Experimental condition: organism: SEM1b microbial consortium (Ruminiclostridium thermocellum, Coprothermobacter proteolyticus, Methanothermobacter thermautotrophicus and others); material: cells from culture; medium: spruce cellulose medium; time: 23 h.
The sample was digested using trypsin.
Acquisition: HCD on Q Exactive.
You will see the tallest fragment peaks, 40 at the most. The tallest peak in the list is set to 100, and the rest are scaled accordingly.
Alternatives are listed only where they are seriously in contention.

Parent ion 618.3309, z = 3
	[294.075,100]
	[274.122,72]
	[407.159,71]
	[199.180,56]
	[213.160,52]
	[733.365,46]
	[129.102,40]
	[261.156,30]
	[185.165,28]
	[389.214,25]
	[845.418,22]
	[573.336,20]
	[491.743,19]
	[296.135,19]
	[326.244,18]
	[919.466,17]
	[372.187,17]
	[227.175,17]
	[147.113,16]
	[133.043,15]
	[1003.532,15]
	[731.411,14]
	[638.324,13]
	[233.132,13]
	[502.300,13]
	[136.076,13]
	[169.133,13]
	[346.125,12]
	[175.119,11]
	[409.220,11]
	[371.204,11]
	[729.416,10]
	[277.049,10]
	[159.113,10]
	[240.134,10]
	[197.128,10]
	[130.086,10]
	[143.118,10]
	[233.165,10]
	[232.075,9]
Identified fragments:
- y1, 147.113
- y3, 261.156
- y4, 389.214
- y5, 502.300
- y6, 573.336
- y7, 733.365
- y9, 919.466
- b2, 227.175
- y1-H2O, 129.102
- y1-NH3, 130.086
- y4-H2O, 371.204
- y4-NH3, 372.187
- b11-H2O, 1003.532
- b18-NH3^2, 845.418
- a2, 199.180
- int. SAH, 296.135
- int. ISAH, 409.220
- imm C(cam), 133.043
Candidate: IISAHLGNGASVC(cam)AIQGGK (very likely, 90%)
Mods: carbamidomethylation on C13; Calculated mass: 1851.9625 Da; Mass error: +4.5 ppm; Bonds covered: 8 of 18; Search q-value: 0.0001; Taxon: Coprothermobacter proteolyticus; Neutral mass: 1851.971 Da; Order not fixed by the main ion series: S3-A10, S11-V12